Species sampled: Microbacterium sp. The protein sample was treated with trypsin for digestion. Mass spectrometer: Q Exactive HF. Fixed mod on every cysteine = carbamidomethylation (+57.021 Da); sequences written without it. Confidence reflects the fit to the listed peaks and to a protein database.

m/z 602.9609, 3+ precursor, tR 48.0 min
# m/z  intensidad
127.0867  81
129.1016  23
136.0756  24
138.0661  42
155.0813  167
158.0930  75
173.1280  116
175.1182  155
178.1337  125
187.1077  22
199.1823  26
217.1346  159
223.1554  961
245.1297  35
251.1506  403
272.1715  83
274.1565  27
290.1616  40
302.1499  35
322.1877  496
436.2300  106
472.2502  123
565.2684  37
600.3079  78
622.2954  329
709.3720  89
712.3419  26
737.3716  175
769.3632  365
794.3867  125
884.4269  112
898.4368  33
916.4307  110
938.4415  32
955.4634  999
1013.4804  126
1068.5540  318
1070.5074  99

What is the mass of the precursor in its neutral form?
Take the m/z, subtract 1.00728, multiply what remains by 3, and you get 1805.861 Da.

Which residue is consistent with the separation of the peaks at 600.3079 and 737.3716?
Here the gap is 137.0637, a match for histidine (H) with its residue mass of 137.0589.

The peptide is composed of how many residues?
The peptide is 16 residues long.

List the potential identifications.
SLRDQHGPFFGEFGGR, 99%

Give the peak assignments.
158.0930: y1-NH3; 173.1280: a2; 175.1182: y1; 302.1499: int GPF; 436.2300: y4; 472.2502: b4; 565.2684: y5; 600.3079: b5; 622.2954: y6; 709.3720: a6; 737.3716: b6; 769.3632: y7; 794.3867: b7; 916.4307: y8; 1013.4804: y9; 1070.5074: y10